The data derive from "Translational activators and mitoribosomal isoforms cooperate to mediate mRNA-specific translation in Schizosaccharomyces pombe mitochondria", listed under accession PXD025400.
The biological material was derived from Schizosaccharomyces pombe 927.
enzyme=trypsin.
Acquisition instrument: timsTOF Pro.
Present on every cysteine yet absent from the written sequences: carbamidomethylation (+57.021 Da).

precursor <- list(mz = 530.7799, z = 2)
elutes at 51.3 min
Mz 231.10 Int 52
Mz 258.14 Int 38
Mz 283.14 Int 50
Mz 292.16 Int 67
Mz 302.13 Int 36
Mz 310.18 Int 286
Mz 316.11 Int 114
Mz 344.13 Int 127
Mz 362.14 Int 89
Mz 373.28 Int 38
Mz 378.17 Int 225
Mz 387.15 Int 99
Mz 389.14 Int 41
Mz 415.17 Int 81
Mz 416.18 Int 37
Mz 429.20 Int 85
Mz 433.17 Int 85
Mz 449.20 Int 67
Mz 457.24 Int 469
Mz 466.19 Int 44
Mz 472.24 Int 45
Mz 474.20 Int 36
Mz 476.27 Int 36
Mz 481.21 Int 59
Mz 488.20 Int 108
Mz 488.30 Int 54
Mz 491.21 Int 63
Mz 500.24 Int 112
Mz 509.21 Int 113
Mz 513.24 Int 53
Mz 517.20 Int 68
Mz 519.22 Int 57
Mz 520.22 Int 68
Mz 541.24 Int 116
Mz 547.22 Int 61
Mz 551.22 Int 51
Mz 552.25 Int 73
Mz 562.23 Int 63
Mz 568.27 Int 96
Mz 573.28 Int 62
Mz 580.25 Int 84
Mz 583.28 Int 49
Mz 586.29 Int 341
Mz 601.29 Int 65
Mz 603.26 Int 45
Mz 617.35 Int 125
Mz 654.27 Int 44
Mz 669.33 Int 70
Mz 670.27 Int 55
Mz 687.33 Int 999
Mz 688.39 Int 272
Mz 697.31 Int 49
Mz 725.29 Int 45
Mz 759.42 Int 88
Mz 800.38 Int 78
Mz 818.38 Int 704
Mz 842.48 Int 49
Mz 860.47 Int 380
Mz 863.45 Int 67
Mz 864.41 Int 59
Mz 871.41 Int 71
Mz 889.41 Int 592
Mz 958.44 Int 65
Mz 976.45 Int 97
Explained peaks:
  373.28 y3 +LIK
  488.30 y4 +D
  617.35 y5 +E
  688.39 y6 +A
  759.42 y7 +A
  860.47 y8 +T
  302.13 b3 +AET
  670.27 b7-H2O
What it could be:
#1 AETAAEDLIK (90%)
PTMs: none
Precursor error: +0.4 ppm
Explained intensity: 13%
Organism: Schizosaccharomyces pombe
Measured neutral mass: 1059.545 Da